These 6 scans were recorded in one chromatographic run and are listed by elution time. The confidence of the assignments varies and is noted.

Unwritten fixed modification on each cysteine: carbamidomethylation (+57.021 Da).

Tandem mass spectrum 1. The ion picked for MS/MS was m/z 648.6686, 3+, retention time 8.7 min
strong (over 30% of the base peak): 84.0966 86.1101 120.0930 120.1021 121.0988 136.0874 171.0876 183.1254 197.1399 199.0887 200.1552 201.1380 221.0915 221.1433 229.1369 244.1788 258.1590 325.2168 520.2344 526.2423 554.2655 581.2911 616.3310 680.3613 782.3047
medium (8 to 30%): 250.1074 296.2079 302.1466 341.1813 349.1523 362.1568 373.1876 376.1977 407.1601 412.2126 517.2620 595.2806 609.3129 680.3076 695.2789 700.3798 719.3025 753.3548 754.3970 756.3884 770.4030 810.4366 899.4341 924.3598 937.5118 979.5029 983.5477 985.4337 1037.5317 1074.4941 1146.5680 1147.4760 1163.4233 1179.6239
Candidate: no peptide assigned
Measured neutral mass: 1942.984 Da

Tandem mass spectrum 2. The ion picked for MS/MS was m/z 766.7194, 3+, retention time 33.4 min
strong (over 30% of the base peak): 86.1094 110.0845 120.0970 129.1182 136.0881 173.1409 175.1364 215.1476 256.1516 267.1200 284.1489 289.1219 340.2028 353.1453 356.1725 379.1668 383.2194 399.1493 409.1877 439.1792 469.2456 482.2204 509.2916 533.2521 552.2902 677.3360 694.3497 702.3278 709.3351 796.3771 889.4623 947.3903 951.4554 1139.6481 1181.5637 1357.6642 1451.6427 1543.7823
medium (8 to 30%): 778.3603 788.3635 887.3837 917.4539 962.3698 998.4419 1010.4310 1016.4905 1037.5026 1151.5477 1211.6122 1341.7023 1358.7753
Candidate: not identified
Measured neutral mass: 2297.136 Da

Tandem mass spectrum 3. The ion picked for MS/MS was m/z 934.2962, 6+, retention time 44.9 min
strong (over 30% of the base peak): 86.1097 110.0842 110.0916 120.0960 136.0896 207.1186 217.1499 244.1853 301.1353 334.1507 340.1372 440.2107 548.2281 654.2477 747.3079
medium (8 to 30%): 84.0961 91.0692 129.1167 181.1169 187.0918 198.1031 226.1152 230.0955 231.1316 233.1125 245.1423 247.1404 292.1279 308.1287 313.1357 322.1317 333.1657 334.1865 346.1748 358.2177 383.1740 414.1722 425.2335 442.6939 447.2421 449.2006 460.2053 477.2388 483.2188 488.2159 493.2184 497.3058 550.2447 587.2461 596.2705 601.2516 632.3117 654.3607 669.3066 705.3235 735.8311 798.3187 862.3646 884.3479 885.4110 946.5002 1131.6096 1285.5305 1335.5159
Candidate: not identified
Measured neutral mass: 5599.734 Da

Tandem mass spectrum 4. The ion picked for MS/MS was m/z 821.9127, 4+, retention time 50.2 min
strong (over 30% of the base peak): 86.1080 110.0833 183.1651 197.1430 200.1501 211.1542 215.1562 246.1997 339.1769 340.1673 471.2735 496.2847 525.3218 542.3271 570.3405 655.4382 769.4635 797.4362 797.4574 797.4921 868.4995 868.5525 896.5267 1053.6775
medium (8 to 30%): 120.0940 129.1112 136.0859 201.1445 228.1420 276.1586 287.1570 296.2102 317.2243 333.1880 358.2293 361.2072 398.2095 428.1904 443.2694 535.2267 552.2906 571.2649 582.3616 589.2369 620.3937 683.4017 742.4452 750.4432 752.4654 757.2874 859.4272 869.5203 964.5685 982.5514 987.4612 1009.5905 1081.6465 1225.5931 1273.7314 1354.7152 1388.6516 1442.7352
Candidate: no peptide assigned
Measured neutral mass: 3283.622 Da

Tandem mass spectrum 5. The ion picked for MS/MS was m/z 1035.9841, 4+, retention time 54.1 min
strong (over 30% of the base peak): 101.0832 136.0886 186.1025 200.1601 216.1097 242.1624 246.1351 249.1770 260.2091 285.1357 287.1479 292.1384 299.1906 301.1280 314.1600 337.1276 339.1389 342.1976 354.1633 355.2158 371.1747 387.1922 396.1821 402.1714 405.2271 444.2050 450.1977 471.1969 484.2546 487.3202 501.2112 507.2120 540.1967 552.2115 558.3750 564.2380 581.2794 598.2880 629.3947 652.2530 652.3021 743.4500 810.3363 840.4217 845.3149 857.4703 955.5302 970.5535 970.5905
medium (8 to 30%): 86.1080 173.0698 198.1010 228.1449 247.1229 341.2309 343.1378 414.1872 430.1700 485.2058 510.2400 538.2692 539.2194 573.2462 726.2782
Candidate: no confident match
Measured neutral mass: 4139.907 Da

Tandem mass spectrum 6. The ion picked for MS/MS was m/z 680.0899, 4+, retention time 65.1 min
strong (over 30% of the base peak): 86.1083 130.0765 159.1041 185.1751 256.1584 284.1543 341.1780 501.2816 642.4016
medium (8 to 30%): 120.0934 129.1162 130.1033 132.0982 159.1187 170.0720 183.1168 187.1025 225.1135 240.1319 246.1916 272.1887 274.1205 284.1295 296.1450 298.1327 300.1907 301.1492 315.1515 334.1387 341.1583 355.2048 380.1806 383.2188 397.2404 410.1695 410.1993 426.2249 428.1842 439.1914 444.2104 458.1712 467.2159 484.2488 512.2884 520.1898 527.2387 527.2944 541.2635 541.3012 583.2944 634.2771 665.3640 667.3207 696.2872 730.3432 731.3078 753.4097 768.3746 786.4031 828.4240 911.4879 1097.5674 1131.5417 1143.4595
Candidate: none found
Measured neutral mass: 2716.330 Da

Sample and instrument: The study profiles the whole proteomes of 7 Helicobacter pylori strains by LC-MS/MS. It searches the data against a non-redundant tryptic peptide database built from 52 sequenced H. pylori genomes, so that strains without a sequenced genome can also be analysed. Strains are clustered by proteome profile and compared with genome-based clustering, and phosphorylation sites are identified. Sample conditions: organism: Helicobacter pylori. Peptides were generated by digestion with trypsin.